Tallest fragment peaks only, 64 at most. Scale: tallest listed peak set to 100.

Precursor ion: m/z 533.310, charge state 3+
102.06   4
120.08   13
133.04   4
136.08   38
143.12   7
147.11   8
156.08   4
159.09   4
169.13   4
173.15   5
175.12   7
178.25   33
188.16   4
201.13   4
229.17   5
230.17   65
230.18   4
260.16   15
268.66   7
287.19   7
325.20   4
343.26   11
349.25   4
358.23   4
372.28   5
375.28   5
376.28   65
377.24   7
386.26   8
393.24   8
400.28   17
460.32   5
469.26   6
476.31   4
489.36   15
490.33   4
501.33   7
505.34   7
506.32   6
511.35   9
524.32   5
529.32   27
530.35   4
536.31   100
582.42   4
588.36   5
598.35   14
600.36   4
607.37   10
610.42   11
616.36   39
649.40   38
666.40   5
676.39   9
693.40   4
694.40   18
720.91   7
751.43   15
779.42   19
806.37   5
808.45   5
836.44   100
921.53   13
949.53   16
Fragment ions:
376.28 → y1
536.31 → y2
268.66 → y2^2
649.40 → y3
325.20 → y3^2
287.19 → b1
400.28 → b2
529.32 → b3
616.36 → b4
779.42 → b5
836.44 → b6
949.53 → b7
598.35 → b4-18
372.28 → a2
501.33 → a3
588.36 → a4
751.43 → a5
808.45 → a6
921.53 → a7
102.06 → Imm-E
133.04 → Imm-C(cam)
136.08 → Imm-Y
230.17 → tag ion
Likeliest peptide: [TMT6plex]-GLESYGIIC[Carbamidomethyl]K[TMT6plex]
Conf.: 99%
Formula: C66[13C]8H122N14[15N]2O20S; Monoisotopic mass: 1596.8951 Da; Matched intensity: 67%; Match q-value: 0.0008; Order not fixed by the main ion series: none

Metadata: Sample organism: Desulfitobacterium hafniense DCB-2. Conditions of this sample: strain: DCB-2; material: cells; extract: OFF-Gel peptide fraction; fraction: 06. The protease used was trypsin. Spectra were recorded on Orbitrap Fusion Lumos using HCD fragmentation.